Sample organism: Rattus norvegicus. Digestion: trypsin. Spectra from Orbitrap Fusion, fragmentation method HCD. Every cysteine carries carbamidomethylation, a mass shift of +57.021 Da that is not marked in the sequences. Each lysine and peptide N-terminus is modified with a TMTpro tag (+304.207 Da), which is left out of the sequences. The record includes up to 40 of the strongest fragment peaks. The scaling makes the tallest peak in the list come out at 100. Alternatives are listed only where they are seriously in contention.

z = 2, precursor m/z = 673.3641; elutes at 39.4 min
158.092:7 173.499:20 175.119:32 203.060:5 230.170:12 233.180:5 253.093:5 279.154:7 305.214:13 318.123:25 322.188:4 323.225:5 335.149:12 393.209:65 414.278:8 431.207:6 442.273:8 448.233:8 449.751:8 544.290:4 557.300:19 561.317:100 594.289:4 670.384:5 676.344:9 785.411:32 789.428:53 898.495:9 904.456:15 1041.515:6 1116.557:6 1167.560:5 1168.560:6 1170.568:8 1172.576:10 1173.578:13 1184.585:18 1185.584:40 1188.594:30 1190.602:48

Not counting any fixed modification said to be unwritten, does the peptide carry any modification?
No, nothing to report.

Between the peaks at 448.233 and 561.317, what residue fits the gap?
A difference of 113.084 is observed; it matches leucine or isoleucine (L/I), residue mass 113.084.

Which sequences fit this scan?
  HDLDLICR 99%

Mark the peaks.
y4 = 561.317 | b4^2 = 393.209 | y6 = 789.428 | b4 = 785.411 | y1 = 175.119 | y2-NH3 = 318.123 | b2 = 557.300 | y7 = 904.456 | cleaved tag = 305.214 | y2 = 335.149 | b5 = 898.495 | y5 = 676.344 | b1 = 442.273 | a1 = 414.278 | b5^2 = 449.751 | y3 = 448.233 | y1-NH3 = 158.092 | y3-NH3 = 431.207 | b3 = 670.384 | y4-NH3 = 544.290

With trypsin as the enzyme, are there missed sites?
No missed sites.

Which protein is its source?
Serine/threonine-protein phosphatase PP1-alpha catalytic subunit (Ppp1ca, P62138), residues 239 to 246; the same sequence is also encoded elsewhere (other genes: 8).

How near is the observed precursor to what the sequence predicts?
The calculated m/z equals 673.3645; accordingly, the error equals -0.6 ppm.